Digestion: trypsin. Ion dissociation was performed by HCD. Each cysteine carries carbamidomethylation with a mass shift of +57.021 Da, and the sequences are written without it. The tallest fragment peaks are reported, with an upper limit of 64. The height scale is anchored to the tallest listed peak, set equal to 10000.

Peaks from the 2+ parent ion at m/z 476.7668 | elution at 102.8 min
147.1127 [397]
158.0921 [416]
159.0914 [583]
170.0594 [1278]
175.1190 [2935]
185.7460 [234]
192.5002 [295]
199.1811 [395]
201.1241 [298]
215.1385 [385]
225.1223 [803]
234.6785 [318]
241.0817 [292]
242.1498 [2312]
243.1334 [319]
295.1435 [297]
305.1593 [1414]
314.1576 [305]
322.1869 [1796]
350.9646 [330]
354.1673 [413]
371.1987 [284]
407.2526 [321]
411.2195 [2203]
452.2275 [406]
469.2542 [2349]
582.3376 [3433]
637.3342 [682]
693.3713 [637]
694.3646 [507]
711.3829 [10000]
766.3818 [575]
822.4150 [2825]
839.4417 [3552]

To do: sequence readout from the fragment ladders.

The precursor at m/z 476.7668, charge 2+, has a neutral mass of 951.519 Da.

Stepping through the y ions from the C-terminus, beginning from water plus a proton (19.018):
y1 175.1190: +156.1012 = R
y2 322.1869: +147.0679 = F
y3 469.2542: +147.0673 = F
y4 582.3376: +113.0834 = L/I
y5 711.3829: +129.0453 = E
y6 839.4417: +128.0588 = Q
From the end of the y ladder to the whole peptide (MH+): 113.08 = L/I

IQELFFR is the matched peptide, and its calculated mass is 951.518 Da. Caveat: nothing in these steps tells L from I.

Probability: 0.99
Interpreted peaks: y1 = 175.12 | y2 = 322.19 | y3 = 469.25 | y4 = 582.34 | y5 = 711.38 | y6 = 839.44 | b2 = 242.15 | y1-NH3 = 158.09 | y2-NH3 = 305.16 | y3-NH3 = 452.23 | y5-H2O = 693.37 | y6-NH3 = 822.42 | y6-H2O++ = 411.22 | b2-NH3 = 225.12 | b3-NH3 = 354.17 | int. EL-CO = 215.14 | int. EL = 243.13 | int. FF = 295.14